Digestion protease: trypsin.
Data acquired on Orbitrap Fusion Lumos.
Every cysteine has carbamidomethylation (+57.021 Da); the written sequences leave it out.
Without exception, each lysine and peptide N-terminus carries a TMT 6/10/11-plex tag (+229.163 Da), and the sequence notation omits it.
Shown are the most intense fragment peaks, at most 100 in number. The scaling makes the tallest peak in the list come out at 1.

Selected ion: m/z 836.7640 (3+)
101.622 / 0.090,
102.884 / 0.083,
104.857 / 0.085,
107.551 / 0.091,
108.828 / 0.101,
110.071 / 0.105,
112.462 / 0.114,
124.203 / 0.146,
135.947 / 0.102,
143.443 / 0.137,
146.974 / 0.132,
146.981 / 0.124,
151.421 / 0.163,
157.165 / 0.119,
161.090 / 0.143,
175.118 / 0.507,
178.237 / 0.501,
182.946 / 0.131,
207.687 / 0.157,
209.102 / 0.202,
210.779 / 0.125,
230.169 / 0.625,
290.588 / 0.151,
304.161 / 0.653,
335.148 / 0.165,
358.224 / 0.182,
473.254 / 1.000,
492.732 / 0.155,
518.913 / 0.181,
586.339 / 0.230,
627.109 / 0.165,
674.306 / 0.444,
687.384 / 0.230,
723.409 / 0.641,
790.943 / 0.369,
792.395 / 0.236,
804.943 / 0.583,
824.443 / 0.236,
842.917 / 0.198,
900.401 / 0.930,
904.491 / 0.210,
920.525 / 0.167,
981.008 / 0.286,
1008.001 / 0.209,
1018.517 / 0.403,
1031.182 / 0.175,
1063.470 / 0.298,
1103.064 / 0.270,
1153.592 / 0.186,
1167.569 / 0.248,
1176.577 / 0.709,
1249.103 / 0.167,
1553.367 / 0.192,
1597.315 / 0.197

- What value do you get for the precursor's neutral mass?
  2507.270 Da, the result of (m/z minus 1.00728) times 3.

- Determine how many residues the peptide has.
  It has 17 residues.

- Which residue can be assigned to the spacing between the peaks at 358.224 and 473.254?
  Gap: 115.030 | Match: aspartate (D) | Residue mass: 115.027

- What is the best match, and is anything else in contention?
  QDITHTYKYPEGSPEER (secure, 99%)

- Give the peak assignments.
  175.118 [y1]; 304.161 [y2]; 674.306 [y6]; 900.401 [y8]; 1063.470 [y9]; 792.395 [y11^2]; 842.917 [y12^2]; 1018.517 [y15^2]; 358.224 [b1]; 473.254 [b2]; 586.339 [b3]; 687.384 [b4]; 824.443 [b5]; 723.409 [b8^2]; 804.943 [b9^2]; 1103.064 [b15^2]; 1167.569 [b16^2]; 981.008 [b13-18^2]; 110.071 [imm(H)]; 230.169 [whole tag]